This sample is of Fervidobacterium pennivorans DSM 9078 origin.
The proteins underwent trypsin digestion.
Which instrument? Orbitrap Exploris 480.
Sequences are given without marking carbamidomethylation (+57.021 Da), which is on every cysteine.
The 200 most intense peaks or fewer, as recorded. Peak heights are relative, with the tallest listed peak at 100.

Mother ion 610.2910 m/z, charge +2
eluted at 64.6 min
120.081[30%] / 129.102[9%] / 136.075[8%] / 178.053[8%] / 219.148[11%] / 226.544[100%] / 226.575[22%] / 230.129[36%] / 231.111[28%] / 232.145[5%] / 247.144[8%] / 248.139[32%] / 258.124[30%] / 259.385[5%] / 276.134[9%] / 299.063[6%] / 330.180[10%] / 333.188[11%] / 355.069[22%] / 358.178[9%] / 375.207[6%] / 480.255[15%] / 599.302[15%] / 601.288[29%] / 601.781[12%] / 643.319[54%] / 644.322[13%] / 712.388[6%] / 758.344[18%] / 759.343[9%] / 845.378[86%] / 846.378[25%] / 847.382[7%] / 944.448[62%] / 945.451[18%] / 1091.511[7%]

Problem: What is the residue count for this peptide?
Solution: It has 10 residues.

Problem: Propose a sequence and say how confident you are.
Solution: QFVSDYFTGR, very high

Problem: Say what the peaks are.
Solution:
F immonium 120.081
Y immonium 136.075
internal FV-CO 219.148
internal FV 247.144
a2 248.139
b2-H2O 258.124
b2 276.134
y3 333.188
b3-NH3 358.178
b3 375.207
y4 480.255
precursor-H2O++ 601.288
precursor-NH3++ 601.781
y5 643.319
y5 isotope 644.322
y6 758.344
y6 isotope 759.343
y7 845.378
y7 isotope 846.378
y7 2nd isotope 847.382
y8 944.448
y8 isotope 945.451
y9 1091.511

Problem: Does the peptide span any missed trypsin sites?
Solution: It has none.

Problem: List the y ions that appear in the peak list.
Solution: y3, y4, y5, y6, y7, y8 and y9.

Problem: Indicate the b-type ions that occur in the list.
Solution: b2 and b3.

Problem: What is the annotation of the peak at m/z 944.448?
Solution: The ion observed at m/z 944.448 is y8. It represents the last 8 residues (VSDYFTGR), charge 1+.